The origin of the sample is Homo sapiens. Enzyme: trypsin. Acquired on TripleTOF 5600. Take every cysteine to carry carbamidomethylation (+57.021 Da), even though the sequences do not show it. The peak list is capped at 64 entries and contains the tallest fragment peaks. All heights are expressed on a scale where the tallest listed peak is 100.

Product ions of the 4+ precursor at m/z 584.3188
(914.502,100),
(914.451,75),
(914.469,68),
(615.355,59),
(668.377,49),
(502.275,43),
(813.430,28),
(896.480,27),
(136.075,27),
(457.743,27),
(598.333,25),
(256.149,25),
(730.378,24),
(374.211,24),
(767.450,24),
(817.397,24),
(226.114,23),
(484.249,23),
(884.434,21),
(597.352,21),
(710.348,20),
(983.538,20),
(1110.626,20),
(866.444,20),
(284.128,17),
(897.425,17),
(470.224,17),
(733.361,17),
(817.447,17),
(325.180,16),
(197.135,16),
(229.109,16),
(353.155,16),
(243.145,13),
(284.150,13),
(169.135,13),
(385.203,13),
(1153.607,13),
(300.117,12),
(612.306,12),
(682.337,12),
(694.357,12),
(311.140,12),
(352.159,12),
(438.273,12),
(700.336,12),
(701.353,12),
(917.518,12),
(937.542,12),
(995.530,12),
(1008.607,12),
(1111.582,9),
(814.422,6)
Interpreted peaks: 300.117 (int. PSD) | 374.211 (y3) | 457.743 (y8++) | 502.275 (y4) | 598.333 (y5-NH3) | 615.355 (y5) | 668.377 (int. PWSLLA) | 700.336 (b6) | 730.378 (y6) | 866.444 (b8-H2O) | 884.434 (b8) | 897.425 (y8-NH3) | 914.469 (y8) | 983.538 (b9) | 995.530 (y9-H2O) | 1153.607 (b11)
Leading candidate: TDPWSLLAVLGAPVPSDLQAQR, highly likely
Mods: none; Formula: C105H168N28O32; Monoisotopic mass: 2333.2379 Da; Precursor mass error: +3.5 ppm; Intensity explained: 37%; Protein: Superkiller complex protein 2 (SKIC2, Q15477); Location: 85-106; Stretches of unproven order: T1-L6, L7-A8, L10-G11, A12-V14, P15-S16, A20-R22